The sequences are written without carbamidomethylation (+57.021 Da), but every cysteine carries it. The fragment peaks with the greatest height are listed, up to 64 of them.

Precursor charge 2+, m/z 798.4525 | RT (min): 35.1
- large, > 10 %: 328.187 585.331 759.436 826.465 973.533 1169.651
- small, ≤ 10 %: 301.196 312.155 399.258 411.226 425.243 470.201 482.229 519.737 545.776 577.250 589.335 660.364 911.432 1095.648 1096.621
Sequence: LDVVPVDVVASEVVR (prob. 90%)
Theoretical neutral mass: 1594.8930 Da; Error: -1.6 ppm; Bond coverage: 6 of 14; Protein match: Phospholipid/glycerol acyltransferase domain-containing protein (MXAN_1675, Q1DBP6); Position in protein: 263-277; Taxon: Myxococcus xanthus
Peak labels: 312.155 internal-PVD | 328.187 b3 | 411.226 internal-DVVP | 585.331 y11(2+) | 589.335 y5 | 660.364 y6 | 759.436 y7 | 973.533 y9 | 1169.651 y11

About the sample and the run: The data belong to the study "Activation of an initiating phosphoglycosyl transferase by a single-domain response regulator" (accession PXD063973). The sample analysed here came from Myxococcus xanthus DK 1622. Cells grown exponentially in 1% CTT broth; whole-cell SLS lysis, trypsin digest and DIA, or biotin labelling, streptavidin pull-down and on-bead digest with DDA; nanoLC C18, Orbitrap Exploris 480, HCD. Sample conditions: strain: DK1622 background; material: cells. Cleavage enzyme: trypsin. The instrument was Orbitrap Exploris 480, and the fragmentation method was HCD.